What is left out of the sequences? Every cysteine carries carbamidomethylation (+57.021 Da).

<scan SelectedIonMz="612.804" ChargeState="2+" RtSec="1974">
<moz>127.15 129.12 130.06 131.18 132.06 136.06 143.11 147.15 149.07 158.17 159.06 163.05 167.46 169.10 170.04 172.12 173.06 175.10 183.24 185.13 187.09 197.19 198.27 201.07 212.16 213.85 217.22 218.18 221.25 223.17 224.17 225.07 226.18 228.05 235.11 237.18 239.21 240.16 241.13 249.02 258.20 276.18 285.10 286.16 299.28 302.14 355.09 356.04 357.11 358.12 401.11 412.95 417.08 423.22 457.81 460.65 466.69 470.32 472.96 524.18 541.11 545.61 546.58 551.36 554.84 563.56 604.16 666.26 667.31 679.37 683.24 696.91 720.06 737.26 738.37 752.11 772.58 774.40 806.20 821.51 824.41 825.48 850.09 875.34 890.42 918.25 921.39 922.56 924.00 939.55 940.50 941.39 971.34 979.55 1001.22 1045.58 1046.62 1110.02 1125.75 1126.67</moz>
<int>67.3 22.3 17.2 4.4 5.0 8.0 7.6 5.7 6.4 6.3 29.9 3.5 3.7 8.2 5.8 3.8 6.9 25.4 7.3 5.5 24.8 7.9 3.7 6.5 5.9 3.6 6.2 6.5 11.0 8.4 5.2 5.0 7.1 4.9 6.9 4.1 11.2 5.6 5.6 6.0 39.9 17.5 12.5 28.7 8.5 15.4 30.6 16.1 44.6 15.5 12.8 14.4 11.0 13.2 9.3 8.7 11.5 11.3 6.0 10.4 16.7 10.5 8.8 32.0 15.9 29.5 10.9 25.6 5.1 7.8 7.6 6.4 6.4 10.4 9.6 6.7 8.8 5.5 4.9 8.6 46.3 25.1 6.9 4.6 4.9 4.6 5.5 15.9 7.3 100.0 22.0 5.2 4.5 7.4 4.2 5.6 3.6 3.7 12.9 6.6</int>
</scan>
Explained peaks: y1-NH3 at 158.17, Imm-W at 159.06, y1 at 175.10, a2 at 258.20, y2 at 276.18, b2 at 286.16, b3 at 401.11, y7 2+ at 412.95, y3 at 423.22, y8 2+ or b4-H2O at 470.32, y4 at 551.36, y9 2+ at 563.56, y5 at 666.26, y5 isotope at 667.31, y6 at 737.26, a7 at 774.40, y7 at 824.41, y7 isotope at 825.48, y8 at 939.55, y8 isotope at 940.50
Peptide matches:
1. VWDSADKFTR (very high, 99%)
PTMs: none | Explained intensity: 39% | Bonds covered: 9 of 9 | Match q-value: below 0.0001 | Protein match: Fatty acid synthase (MSMEI_4637, I7GCU8) | Residues: 1376-1385 | Taxon: Mycolicibacterium smegmatis

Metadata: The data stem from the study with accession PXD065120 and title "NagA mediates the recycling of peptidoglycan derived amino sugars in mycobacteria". Source species: Mycolicibacterium smegmatis. Experimental condition: material: whole cells; medium: Middlebrook 7H9; time: mid-exponential phase (OD600 0.8); genotype: wild type. Protein cleavage by trypsin. The spectra were recorded on Orbitrap Fusion. Fragment m/z values are accurate only to about 0.5.